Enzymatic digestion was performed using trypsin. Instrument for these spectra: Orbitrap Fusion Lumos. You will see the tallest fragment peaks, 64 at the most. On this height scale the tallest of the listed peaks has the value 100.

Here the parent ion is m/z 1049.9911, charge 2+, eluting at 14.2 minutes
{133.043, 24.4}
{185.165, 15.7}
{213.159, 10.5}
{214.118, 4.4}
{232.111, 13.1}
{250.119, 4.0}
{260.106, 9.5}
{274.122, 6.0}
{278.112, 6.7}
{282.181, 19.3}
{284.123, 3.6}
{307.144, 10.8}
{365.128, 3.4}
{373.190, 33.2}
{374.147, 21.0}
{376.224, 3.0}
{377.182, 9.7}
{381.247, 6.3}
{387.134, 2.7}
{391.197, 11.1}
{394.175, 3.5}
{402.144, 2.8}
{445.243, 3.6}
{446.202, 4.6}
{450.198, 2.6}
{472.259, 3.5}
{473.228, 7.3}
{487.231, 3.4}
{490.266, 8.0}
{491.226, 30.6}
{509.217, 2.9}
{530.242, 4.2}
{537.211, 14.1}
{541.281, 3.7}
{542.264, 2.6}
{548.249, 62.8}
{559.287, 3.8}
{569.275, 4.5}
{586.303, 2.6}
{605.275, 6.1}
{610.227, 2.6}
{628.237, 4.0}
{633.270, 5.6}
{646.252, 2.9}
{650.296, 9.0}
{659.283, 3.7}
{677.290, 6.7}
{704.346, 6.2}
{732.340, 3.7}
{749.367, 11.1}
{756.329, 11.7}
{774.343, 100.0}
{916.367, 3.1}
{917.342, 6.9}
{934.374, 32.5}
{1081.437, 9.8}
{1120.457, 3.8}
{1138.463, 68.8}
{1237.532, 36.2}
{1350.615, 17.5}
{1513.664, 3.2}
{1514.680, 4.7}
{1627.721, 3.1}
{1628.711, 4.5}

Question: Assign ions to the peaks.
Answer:
mz,ion
307.14,y2
394.18,y3
491.23,y4
548.25,y5
677.29,y6
774.34,y7
934.37,y8
1081.44,y9
1138.46,y10
1237.53,y11
1350.62,y12
1627.72,y14
213.16,b2
373.19,b3
472.26,b4
586.30,b5
749.37,b6
530.24,y5-H2O
659.28,y6-H2O
756.33,y7-H2O
916.37,y8-H2O
917.34,y8-NH3
1120.46,y10-H2O
569.28,b5-NH3
732.34,b6-NH3
185.17,a2
214.12,internal VN
232.11,internal C[Carbamidomethyl]V-CO
250.12,internal NY-CO
260.11,internal C[Carbamidomethyl]V
274.12,internal IC[Carbamidomethyl]
278.11,internal NY
284.12,internal PEG
365.13,internal GFC[Carbamidomethyl]
374.15,internal C[Carbamidomethyl]VN
376.22,internal YLV
377.18,internal VNY
387.13,internal C[Carbamidomethyl]PE
391.20,internal NYL
402.14,internal GPSC[Carbamidomethyl]
487.23,internal IC[Carbamidomethyl]VN
490.27,internal VNYL
537.21,internal C[Carbamidomethyl]VNY
628.24,internal PEGPSC[Carbamidomethyl]
133.04,imm(C(cam))
1628.71,y14 isotope

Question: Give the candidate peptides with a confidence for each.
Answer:
- VIC[Carbamidomethyl]VNYLVGFC[Carbamidomethyl]PEGPSC[Carbamidomethyl]K [99%]

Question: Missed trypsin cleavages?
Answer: Zero.

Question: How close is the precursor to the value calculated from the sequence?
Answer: Theory gives m/z 1049.9916; the error is then -0.4 ppm.

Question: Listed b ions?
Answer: b2, b3, b4, b5 and b6.

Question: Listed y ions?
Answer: y2, y3, y4, y5, y6, y7, y8, y9, y10, y11, y12 and y14.